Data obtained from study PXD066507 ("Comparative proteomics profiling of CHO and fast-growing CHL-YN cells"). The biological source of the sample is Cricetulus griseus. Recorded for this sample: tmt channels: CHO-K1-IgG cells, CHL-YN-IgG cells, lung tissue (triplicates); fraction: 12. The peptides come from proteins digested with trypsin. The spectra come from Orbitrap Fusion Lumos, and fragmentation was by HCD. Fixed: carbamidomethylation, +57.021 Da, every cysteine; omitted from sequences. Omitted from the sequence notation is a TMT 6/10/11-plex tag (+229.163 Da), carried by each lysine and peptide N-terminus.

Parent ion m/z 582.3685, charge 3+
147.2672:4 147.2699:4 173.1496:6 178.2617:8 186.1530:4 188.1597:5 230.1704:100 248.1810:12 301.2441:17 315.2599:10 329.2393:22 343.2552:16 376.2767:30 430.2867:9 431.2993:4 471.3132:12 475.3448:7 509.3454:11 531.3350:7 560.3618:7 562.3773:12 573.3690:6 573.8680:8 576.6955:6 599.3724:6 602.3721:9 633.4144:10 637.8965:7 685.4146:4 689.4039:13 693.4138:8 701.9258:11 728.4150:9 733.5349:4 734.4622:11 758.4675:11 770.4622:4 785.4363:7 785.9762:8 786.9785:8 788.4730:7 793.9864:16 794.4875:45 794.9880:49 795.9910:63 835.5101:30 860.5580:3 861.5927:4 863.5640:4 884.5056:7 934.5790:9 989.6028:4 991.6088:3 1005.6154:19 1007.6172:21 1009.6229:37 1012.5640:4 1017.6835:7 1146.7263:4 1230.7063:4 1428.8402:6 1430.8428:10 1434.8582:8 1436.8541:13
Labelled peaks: 376.2767 is y1 +K, 733.5349 is y2 +K, 861.5927 is y3 +Q, 431.2993 is y3^2, 1017.6835 is y5 +GV, 509.3454 is y5^2, 1146.7263 is y6 +E, 573.8680 is y6^2, 637.8965 is y7^2 +Q, 701.9258 is y8^2 +Q, 343.2552 is b1 +L, 471.3132 is b2 +Q, 599.3724 is b3 +Q, 728.4150 is b4 +E, 785.4363 is b5 +G, 884.5056 is b6 +V, 1012.5640 is b7 +Q, 685.4146 is b8^2 +K, 693.4138 is y8-17^2, 315.2599 is a1, 576.6955 is precursor-17^3, 230.1704 is tag ion
First choice: LQQEGVQKK
How sure: 99%
Modified residues: only the fixed ones
Molecular formula: C69[13C]12H140N17[15N]3O21
Matched intensity: 33%
Bond coverage: 8 of 8
Observed mass: 1744.084 Da
Further peaks fit a co-eluting peptide: VTTASVK (2+), giving 430.2867 is b2, 475.3448 is y2, 531.3350 is b3, 562.3773 is y3, 602.3721 is b4, 633.4144 is y4, 689.4039 is b5, 734.4622 is y5, 788.4730 is b6, 835.5101 is y6